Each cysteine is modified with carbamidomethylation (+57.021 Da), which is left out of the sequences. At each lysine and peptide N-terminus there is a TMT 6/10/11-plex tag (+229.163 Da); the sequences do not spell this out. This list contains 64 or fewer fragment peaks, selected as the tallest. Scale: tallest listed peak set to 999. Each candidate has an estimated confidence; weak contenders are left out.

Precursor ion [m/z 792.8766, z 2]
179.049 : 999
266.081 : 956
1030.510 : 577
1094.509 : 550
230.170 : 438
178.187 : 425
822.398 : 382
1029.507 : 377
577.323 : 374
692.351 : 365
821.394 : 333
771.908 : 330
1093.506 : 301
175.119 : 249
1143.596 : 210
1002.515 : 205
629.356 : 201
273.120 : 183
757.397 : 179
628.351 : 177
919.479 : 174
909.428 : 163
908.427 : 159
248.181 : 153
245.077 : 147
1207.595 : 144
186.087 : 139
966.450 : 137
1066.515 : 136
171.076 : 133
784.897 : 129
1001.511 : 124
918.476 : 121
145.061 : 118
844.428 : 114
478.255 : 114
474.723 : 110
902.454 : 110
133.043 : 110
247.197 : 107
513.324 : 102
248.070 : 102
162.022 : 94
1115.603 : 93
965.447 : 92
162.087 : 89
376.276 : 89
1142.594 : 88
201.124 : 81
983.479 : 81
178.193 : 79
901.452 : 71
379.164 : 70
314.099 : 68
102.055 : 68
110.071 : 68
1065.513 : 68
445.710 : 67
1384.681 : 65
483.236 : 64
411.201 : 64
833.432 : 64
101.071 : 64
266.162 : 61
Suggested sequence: M[Oxidation]TVDESGQLISC
How sure: high, 99%
Mods: oxidation on M1
Theoretical neutral mass: 1583.7374 Da
Error: +0.8 ppm
Matched intensity: 49%
Bonds covered: 10 of 11
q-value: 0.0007
From protein: WD repeat-containing protein 1 (WDR1, O75083)
Position in protein: 371-382
Protein's organism: Homo sapiens
Peptide ends: one end was not made by the enzyme
Labelled peaks: imm(Q) at 101.071; imm(E) at 102.055; imm(C(cam)) at 133.043; y1 at 179.049; intact tag at 230.170; y2-H2O at 248.070; y2 at 266.081; internal-SGQ at 273.120; y3 at 379.164; b2 at 478.255; b3-CH4SO at 513.324; b3 at 577.323; b4-CH4SO at 628.351; b4 at 692.351; b5-CH4SO at 757.397; b5 at 821.394; b6-CH4SO at 844.428; b7-CH4SO at 901.452; b6 at 908.427; b6 M+1 at 909.428; b7 at 965.447; b8-CH4SO at 1029.507; a8 at 1065.513; b8 at 1093.506; b9-CH4SO at 1142.594

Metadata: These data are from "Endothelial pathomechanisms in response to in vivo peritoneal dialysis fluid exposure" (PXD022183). The sample is from Homo sapiens. Protease for the digest: trypsin. MS2 spectra: HCD, acquired on Q Exactive.